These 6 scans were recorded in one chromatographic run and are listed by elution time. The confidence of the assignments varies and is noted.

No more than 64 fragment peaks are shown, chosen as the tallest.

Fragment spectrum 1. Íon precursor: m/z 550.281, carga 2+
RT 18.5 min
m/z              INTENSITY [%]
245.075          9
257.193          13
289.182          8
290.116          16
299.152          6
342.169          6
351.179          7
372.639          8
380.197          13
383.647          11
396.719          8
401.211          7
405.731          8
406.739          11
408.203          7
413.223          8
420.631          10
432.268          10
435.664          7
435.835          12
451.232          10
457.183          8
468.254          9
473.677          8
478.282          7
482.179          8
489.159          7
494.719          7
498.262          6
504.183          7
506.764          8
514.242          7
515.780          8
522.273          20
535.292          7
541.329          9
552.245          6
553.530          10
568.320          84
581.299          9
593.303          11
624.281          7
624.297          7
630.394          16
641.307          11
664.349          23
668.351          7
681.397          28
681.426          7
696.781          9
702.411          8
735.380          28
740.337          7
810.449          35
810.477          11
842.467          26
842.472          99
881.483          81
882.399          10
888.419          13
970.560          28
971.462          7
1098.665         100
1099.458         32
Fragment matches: y_6 (568.320), y_9 (881.483), y_8 (810.449), y_7 (681.397), b_3 (290.116), b_9 (882.399), internal-AELH (451.232), y_8++ (405.731), y_3 (289.182), y_8-H2O++ (396.719), y_10++ (506.764), b_7 (740.337), internal-HAAA (351.179), b_5-H2O (514.242), y_10-NH3++ (498.262)
Top hit: SMAELHAAAAK
P(correct): 99%
Competing matches: none in contention
Elemental formula: C46H78N14O15S
Explained intensity: 31%

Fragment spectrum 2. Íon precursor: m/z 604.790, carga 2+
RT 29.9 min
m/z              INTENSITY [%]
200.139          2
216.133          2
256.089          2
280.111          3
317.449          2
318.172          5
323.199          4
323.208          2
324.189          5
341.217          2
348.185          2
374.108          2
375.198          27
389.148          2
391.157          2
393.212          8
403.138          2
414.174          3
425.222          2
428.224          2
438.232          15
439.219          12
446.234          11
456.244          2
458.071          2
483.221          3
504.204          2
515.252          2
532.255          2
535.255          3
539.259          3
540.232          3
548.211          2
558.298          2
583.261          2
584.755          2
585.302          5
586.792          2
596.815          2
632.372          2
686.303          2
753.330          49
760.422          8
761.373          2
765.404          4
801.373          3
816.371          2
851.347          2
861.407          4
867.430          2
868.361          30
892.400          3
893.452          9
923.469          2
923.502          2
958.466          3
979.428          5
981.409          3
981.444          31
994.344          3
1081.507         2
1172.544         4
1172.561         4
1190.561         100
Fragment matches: y_8 (753.330), y_10 (981.444), y_9 (868.361), y_5 (375.198), b_4-H2O (438.232), b_4-NH3 (439.219), y_6 (446.234), b_3-NH3 (324.189), b_5-H2O (585.302), y_4 (318.172), b_3-H2O (323.208), b_3 (341.217), b_4 (456.244), b_7-H2O (816.371), a_2 (200.139)
Top hit: QVLDFC(+57.02)AGGGGK
P(correct): 99%
Competing matches: none in contention
Elemental formula: C51H81N15O17S
Explained intensity: 46%

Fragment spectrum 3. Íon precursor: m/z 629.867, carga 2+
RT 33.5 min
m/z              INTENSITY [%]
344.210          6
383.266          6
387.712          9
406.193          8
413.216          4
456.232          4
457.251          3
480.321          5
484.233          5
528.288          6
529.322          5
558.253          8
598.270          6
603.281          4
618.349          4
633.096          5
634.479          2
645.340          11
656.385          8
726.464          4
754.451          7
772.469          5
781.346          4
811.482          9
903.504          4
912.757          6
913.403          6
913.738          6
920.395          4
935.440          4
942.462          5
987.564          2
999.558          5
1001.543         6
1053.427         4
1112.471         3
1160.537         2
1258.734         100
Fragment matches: parent (1258.734), b_8 (811.482), b_7 (754.451), b_5 (528.288), b_10 (999.558), a_7 (726.464), b_4 (457.251)
Top hit: RVSNALLGMGIK
P(correct): 90%
Competing matches: none in contention
Elemental formula: C54H99N17O15S
Explained intensity: 45%

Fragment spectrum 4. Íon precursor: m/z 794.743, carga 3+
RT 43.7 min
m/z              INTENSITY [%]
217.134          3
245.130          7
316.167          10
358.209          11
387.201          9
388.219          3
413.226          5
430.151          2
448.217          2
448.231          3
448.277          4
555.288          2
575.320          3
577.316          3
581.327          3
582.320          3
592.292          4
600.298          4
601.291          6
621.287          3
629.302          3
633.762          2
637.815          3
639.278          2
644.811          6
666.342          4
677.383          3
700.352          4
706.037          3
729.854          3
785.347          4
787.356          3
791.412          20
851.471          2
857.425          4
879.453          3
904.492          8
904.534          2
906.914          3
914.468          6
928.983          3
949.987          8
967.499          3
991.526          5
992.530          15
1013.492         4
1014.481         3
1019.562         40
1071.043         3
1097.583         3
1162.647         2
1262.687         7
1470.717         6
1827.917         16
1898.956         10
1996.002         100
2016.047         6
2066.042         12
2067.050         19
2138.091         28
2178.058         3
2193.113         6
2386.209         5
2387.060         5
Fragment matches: y_17 (1996.002), y_19 (2138.091), y_18 (2067.050), y_15 (1827.917), b_3 (316.167), y_16 (1898.956), b_4 (387.201), y_16++ (949.987), b_2 (245.130), y_15++ (914.468), y_12 (1470.717), b_10-H2O (991.526), y_4-H2O (600.298), y_14-NH3++ (857.425), a_2 (217.134), b_6 (555.288)
Top hit: IMAAPAPFLPIDHVYAGEQWR
P(correct): 90%
Competing matches: none in contention
Elemental formula: C112H164N28O28S
Explained intensity: 48%
Further peaks fit a co-eluting peptide: ANPQLDFAGTTTGLSIDVETLSK [z=3] - y_4 (448.277), y_5 (577.316), y_7 (791.412), y_12 (1262.687)

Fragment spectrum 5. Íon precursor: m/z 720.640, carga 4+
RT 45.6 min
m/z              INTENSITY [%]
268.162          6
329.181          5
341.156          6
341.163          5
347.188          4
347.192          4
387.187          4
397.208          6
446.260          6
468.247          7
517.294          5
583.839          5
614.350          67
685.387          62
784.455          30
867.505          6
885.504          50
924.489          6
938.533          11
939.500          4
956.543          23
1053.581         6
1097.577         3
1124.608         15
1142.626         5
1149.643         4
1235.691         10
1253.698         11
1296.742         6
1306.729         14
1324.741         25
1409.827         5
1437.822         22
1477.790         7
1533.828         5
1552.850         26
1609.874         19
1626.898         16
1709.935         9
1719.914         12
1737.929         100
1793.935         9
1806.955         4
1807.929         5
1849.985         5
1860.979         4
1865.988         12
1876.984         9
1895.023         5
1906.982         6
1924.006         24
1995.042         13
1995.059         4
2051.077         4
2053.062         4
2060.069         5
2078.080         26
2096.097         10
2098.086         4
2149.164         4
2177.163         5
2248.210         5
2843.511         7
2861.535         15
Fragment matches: b_16 (1737.929), y_6 (614.350), y_7 (685.387), y_9 (885.504), y_8 (784.455), b_19-H2O (2078.080), b_14 (1552.850), b_12 (1324.741), b_17 (1924.006), y_10 (956.543), b_13 (1437.822), b_15 (1609.874), y_11-H2O (1124.608), b_12-H2O (1306.729), b_18 (1995.042), b_16-H2O (1719.914), y_10-H2O (938.533), b_11 (1253.698), b_19 (2096.097), b_11-H2O (1235.691), a_16 (1709.935), internal-PAVEA (468.247), a_12 (1296.742), internal-PAVE (397.208), y_4 (446.260), b_8 (867.505), b_17-NH3 (1906.982), b_9 (1053.581), y_3-H2O (329.181), b_10++ (583.839), b_20-H2O (2177.163), y_5 (517.294), a_13 (1409.827), y_11 (1142.626), y_3 (347.192), b_10-NH3 (1149.643), internal-SALD (387.187)
Top hit: KVATVRPDWLSALDGQWATVAPAVEAK
P(correct): 99%
Competing matches: none in contention
Elemental formula: C131H207N35O38
Explained intensity: 80%

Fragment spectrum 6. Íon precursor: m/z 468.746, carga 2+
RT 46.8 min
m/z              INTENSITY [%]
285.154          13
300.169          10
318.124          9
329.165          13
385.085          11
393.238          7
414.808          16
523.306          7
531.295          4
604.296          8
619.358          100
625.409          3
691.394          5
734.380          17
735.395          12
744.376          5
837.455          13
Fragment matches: y_5 (619.358), y_6 (734.380), b_3 (318.124)
Top hit: TTDPFTVR
P(correct): 80%
Competing matches: none in contention

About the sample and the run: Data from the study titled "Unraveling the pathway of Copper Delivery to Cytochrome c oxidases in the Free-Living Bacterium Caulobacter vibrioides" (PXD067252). Sample species: Caulobacter vibrioides NA1000. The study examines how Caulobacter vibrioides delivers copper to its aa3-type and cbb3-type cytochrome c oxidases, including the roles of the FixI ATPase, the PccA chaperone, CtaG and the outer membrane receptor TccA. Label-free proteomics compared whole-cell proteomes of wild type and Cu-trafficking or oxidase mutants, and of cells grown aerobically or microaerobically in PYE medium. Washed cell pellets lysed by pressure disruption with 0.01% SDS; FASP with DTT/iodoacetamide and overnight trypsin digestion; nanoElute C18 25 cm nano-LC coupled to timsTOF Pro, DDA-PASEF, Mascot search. Experimental condition: strain: NA1000; material: whole cells. Enzyme: trypsin. Acquisition instrument: timsTOF Pro.